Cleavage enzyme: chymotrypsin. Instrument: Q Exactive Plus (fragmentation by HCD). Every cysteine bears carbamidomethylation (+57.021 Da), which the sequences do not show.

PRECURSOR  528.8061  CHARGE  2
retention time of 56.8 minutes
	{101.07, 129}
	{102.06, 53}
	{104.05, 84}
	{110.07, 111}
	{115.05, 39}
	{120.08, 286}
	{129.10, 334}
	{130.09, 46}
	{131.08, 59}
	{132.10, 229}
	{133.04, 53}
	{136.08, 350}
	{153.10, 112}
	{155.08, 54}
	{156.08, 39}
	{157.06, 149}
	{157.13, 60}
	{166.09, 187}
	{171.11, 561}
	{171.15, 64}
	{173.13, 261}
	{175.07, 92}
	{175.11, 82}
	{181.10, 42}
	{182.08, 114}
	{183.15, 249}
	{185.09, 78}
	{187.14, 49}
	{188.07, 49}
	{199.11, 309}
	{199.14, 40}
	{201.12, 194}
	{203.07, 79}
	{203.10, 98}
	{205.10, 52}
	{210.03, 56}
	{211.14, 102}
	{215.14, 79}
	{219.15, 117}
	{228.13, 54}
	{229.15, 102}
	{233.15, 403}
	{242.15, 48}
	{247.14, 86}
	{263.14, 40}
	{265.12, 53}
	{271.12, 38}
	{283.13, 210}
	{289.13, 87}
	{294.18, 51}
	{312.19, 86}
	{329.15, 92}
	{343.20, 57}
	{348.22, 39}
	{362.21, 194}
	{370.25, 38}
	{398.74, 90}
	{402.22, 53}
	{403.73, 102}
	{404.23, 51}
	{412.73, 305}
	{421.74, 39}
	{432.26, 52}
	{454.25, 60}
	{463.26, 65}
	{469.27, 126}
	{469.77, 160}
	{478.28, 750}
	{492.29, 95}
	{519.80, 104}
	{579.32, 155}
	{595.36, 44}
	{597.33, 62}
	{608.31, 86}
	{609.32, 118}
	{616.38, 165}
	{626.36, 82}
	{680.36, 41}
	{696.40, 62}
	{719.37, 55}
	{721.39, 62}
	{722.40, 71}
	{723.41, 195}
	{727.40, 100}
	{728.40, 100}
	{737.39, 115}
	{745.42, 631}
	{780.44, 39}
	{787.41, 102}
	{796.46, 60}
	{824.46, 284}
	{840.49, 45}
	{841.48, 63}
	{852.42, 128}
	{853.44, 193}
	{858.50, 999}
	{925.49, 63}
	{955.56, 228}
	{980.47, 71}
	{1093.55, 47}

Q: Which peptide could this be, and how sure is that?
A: TPLERVQTL
Estimated probability: 99%

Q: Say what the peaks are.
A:
* 101.07 = Imm-Q
* 102.06 = Imm-E
* 132.10 = y1
* 171.11 = a2
* 181.10 = b2-H2O
* 183.15 = internal-PL-CO
* 199.11 = b2
* 211.14 = internal-PL
* 215.14 = y2-H2O
* 228.13 = internal-VQ
* 233.15 = y2
* 294.18 = b3-H2O
* 312.19 = b3
* 343.20 = y3-H2O
* 403.73 = b7-H2O(2+)
* 412.73 = b7(2+)
* 454.25 = b8-H2O(2+)
* 463.26 = b8(2+)
* 469.27 = y8-H2O(2+)
* 469.77 = y8-NH3(2+)
* 478.28 = y8(2+)
* 519.80 = precursor-H2O(2+)
* 579.32 = b5-H2O
* 595.36 = internal-PLERV
* 597.33 = b5
* 616.38 = y5
* 696.40 = b6
* 723.41 = internal-PLERVQ
* 727.40 = y6-H2O
* 745.42 = y6
* 824.46 = b7
* 840.49 = y7-H2O
* 841.48 = y7-NH3
* 858.50 = y7
* 955.56 = y8

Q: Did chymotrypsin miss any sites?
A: Yes, 1; the enzyme did not cut after L3.

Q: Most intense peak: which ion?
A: The signal at m/z 858.50 corresponds to y7, namely the last 7 residues (LERVQTL), charge 1+.

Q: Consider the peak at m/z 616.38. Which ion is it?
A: The ion y5 accounts for m/z 616.38: the last 5 residues (RVQTL), charge 1+.

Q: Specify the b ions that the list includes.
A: b2, b3, b5, b6, b7 and b8.